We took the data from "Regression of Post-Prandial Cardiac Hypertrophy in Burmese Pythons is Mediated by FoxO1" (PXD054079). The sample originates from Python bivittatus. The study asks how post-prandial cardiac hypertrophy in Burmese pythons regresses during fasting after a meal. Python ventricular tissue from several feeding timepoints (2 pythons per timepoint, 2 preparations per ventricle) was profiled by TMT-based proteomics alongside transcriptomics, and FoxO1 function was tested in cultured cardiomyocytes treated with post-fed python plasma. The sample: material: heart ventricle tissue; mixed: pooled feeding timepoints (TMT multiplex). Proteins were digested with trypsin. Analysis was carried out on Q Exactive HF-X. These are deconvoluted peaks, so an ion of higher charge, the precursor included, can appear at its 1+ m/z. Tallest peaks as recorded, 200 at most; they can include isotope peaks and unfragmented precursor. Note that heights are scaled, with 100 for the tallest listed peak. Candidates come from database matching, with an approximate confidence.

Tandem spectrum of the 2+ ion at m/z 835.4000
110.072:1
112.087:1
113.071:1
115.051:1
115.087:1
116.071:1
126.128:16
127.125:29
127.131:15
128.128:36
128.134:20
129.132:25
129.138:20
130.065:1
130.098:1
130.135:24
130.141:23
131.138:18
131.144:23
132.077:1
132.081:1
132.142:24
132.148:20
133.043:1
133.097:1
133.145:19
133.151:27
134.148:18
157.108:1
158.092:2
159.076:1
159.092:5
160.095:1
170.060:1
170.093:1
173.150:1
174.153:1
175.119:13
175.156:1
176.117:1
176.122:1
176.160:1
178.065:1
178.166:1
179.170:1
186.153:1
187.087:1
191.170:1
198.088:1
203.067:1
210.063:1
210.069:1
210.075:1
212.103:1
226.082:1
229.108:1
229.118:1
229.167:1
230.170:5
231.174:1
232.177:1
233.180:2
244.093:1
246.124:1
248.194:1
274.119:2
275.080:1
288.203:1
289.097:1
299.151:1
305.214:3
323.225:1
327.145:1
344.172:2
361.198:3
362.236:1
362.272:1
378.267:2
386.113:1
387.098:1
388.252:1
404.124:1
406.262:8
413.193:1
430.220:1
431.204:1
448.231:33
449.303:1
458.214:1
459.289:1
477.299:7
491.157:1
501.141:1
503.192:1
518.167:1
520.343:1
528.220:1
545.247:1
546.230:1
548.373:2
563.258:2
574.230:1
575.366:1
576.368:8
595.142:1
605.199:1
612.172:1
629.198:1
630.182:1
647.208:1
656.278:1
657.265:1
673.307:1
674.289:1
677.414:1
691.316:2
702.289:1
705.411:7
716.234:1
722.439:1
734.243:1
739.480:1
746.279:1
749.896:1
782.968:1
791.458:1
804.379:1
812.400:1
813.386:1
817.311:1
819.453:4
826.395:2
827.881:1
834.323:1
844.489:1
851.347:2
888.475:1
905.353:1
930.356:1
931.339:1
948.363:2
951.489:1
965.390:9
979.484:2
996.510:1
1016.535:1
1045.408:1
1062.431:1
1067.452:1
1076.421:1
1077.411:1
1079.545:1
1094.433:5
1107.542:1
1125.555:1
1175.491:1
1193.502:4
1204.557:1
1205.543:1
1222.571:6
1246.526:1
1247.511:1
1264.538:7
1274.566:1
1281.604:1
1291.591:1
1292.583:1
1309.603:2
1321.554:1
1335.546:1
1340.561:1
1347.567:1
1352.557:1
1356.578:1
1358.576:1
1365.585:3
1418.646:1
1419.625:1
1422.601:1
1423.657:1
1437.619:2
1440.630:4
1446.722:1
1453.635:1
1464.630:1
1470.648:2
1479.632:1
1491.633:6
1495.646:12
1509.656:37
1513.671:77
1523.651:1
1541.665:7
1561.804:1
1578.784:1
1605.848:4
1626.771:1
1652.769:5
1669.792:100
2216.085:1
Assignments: 175.119 (y1 +R), 361.198 (y2 +W), 448.231 (y3 +S), 563.258 (y4 +D), 691.316 (y5 +Q), 851.347 (y6 +C[+57.0215]), 965.390 (y7 +N), 1094.433 (y8 +E), 1193.502 (y9 +V), 1264.538 (y10 +A), 406.262 (b1 +[+304.2071]-T), 477.299 (b2 +A), 576.368 (b3 +V), 705.411 (b4 +E), 819.453 (b5 +N), 979.484 (b6 +C[+57.0215]), 1107.542 (b7 +Q), 1222.571 (b8 +D), 1309.603 (b9 +S), 157.108 (y1-H2O), 158.092 (y1-NH3), 344.172 (y2-NH3), 430.220 (y3-H2O), 431.204 (y3-NH3), 545.247 (y4-H2O), 546.230 (y4-NH3), 673.307 (y5-H2O), 674.289 (y5-NH3), 948.363 (y7-NH3), 1076.421 (y8-H2O), 1077.411 (y8-NH3), 1175.491 (y9-H2O), 1246.526 (y10-H2O), 1247.511 (y10-NH3), 459.289 (b2-H2O), 1204.557 (b8-H2O), 1205.543 (b8-NH3), 1291.591 (b9-H2O), 378.267 (a1), 449.303 (a2), 548.373 (a3), 677.414 (a4), 791.458 (a5), 951.489 (a6), 1079.545 (a7), 1281.604 (a9), 826.395 (precursor-H2O²⁺), 1669.792 (precursor), 386.113 (int(ENC[+57.0215]-H2O)), 404.124 (int(ENC[+57.0215])), 491.157 (int(C[+57.0215]QDS)), 503.192 (int(VENC[+57.0215])), 518.167 (int(NC[+57.0215]QD)), 112.087 (Imm-R-NH3), 133.043 (Imm-C(cam)), 159.092 (Imm-W), 305.214 (tag ion), 126.128 (reporter ion), 127.125 (reporter ion), 127.131 (reporter ion), 128.128 (reporter ion), 128.134 (reporter ion), 129.132 (reporter ion), 129.138 (reporter ion), 130.135 (reporter ion), 130.141 (reporter ion), 131.138 (reporter ion), 131.144 (reporter ion), 132.142 (reporter ion), 132.148 (reporter ion), 133.145 (reporter ion), 133.151 (reporter ion), 134.148 (reporter ion), 160.095 (Imm-W M+1), 176.122 (y1 M+1)
Rank 1: [+304.2071]-TAVENC[+57.0215]QDSWR, very strong, 99%
PTMs: a TMTpro tag on the N-terminus and carbamidomethylation on C6
Calculated monoisotopic mass: 1668.7851 Da
Intensity explained: 74%
Backbone bonds with an ion: 10 of 10
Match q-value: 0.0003
Taxon: Python bivittatus
Measured neutral mass: 1668.785 Da
Stretches of unproven order: none